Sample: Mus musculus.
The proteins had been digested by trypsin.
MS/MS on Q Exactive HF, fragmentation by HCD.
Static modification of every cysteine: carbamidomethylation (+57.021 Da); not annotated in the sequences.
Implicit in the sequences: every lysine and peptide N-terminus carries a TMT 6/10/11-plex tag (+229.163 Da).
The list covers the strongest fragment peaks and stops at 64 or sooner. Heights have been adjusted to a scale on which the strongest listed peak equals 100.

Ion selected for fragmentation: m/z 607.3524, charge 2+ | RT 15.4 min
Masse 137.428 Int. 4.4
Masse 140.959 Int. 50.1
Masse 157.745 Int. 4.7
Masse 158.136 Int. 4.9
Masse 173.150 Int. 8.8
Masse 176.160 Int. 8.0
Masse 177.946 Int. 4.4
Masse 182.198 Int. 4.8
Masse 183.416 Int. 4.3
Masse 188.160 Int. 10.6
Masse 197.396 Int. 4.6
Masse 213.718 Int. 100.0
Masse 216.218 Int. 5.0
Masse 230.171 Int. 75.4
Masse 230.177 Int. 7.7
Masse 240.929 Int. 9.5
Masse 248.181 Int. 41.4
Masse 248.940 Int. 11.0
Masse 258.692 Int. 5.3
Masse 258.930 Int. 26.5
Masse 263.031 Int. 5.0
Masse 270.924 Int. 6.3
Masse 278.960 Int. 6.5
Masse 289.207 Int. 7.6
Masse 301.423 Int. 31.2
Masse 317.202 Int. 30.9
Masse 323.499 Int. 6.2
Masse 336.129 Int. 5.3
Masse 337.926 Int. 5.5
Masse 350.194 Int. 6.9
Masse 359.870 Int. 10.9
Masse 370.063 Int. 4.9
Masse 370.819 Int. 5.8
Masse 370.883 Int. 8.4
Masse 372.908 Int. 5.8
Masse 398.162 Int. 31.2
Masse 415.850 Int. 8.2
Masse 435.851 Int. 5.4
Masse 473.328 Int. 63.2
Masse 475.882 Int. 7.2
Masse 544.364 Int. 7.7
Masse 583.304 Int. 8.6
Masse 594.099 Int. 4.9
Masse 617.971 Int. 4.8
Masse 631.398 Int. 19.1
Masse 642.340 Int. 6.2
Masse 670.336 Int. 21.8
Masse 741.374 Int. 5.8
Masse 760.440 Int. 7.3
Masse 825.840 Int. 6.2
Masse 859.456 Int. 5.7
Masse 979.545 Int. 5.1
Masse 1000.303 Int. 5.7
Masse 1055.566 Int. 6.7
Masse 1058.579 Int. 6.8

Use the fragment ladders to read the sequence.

Precursor record: m/z 607.3524 | charge 2+ | neutral mass 1212.690 Da.

Start at 19.018 (water plus a proton) and follow the y series from the C-terminus:
y2 473.328: +454.310 = maybe K(+229.16) + P; order not shown
y3 544.364: +71.036 = A
y4 631.398: +87.034 = S
y5 760.440: +129.042 = E
Subtract the last y ion from the whole peptide (MH+): 453.26 = maybe H + S, after taking off the terminal +229.16; order not shown

b ladder, read from the N-terminal end, beginning with a proton (1.007):
b1 317.202: +316.195 = S with the terminal +229.16
b3 583.304: +266.102 = maybe E + H; order not shown
b4 670.336: +87.032 = S
b5 741.374: +71.038 = A
(MH+ - H2O) less the final b ion: 454.31 = maybe K(+229.16) + P; order not shown

Joining the ladders at b 317.202 and y 760.440: 137.06 = H

Putting the steps together: SHESA<454.310>. This is not a full sequence.

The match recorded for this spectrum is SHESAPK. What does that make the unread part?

PK(tmt) accounts for the 454.310 gap (calc. 454.311).
The peptide's calculated mass is 1212.687 Da.

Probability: 98%
Peak identities: {"cleaved tag": 230.171, "y(2)": 473.328, "b(1)": 317.202, "b(4)": 670.336, "y(4)": 631.398, "b(3)": 583.304, "y(3)": 544.364, "a(1)": 289.207, "y(5)": 760.440, "a(4)": 642.340, "b(5)": 741.374}